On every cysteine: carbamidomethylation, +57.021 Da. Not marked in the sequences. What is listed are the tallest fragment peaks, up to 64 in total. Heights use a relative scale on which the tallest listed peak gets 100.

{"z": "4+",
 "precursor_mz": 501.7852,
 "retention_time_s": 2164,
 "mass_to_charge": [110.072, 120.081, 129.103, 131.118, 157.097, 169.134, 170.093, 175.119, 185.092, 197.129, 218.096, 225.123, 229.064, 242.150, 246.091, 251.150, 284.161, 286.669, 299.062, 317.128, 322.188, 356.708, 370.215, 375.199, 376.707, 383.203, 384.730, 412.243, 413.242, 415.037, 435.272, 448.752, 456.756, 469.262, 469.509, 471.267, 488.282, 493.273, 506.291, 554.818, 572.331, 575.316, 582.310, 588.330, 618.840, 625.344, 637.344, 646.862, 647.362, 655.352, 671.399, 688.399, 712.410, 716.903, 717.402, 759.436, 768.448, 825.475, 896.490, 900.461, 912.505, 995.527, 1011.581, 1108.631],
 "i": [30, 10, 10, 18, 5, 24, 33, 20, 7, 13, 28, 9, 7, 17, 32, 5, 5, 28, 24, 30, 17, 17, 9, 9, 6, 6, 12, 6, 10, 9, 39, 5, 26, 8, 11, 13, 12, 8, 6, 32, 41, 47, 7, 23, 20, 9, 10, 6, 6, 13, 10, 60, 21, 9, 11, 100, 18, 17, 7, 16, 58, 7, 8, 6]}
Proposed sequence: LQAKRDPSPVSGPVHLFR (0.99)
PTMs: none
Calculated monoisotopic mass: 2003.1065 Da
Matched intensity: 54%
Bond coverage: 12 of 17
From protein: N-acetylglucosamine-1-phosphotransferase subunit gamma (GNPTG, Q9UJJ9)
Taxon: Homo sapiens
Annotated peaks: immonium H 110.072; immonium F 120.081; internal PS-CO 157.097; internal PV-CO 169.134; y1 175.119; internal PS 185.092; internal PV 197.129; b2-NH3 225.123; b2 242.150; internal HL 251.150; internal SPV 284.161; y4^2 286.669; y2 322.188; b6^2 356.708; y10^3 370.215; y6^2 384.730; y7^2 413.242; y3 435.272; b8^2 448.752; y8^2 456.756; internal AKRD 471.267; y9^2 506.291; y10^2 554.818; y4 572.331; y16^3 588.330; b12^2 618.840; y12^2 646.862; y12^2 isotope 647.362; y5 671.399; b6 712.410; b14^2 716.903; b14^2 isotope 717.402; y6 768.448; y7 825.475; b8 896.490; y8 912.505; y9 1011.581; y10 1108.631
Likely co-fragmented peptide: NMALSIAER (2+), giving b2 246.091; b3 317.128; y3 375.199; y4 488.282; y5 575.316; y6 688.399; y7 759.436

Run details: The sample was obtained from Homo sapiens. Proteins were cut into peptides with trypsin. Precursors were fragmented using HCD.